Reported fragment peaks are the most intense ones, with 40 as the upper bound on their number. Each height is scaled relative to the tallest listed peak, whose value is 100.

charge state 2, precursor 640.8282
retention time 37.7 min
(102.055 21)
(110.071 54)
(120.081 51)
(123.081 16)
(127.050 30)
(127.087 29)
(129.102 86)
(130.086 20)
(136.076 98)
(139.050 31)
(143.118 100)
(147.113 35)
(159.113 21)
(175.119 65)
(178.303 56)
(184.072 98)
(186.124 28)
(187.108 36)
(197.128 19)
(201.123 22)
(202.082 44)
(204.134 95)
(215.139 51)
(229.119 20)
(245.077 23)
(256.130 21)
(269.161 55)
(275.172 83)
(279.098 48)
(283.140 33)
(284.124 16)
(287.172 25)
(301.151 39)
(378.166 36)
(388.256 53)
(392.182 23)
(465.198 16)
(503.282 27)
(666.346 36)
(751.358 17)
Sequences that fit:
#1 GSGINSVYDLAGK (confidence 0.99)
Mods: none | Monoisotopic mass: 1279.6408 Da | Error: +0.8 ppm
Interpreted peaks:
y1	147.11
y2	204.13
y3	275.17
y4	388.26
y5	503.28
y6	666.35
b3	202.08
y1-H2O	129.10
y1-NH3	130.09
y2-H2O	186.12
y2-NH3	187.11
b2-H2O	127.05
b3-H2O	184.07
int. NSV-H2O	283.14
int. NSV	301.15
int. VYD	378.17
int. YDL	392.18
int. SVYD	465.20
imm(Y)	136.08

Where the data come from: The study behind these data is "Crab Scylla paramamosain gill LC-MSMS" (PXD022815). This sample is of Scylla paramamosain origin. The protease used was trypsin. Instrument: Orbitrap Fusion Lumos (fragmentation by HCD).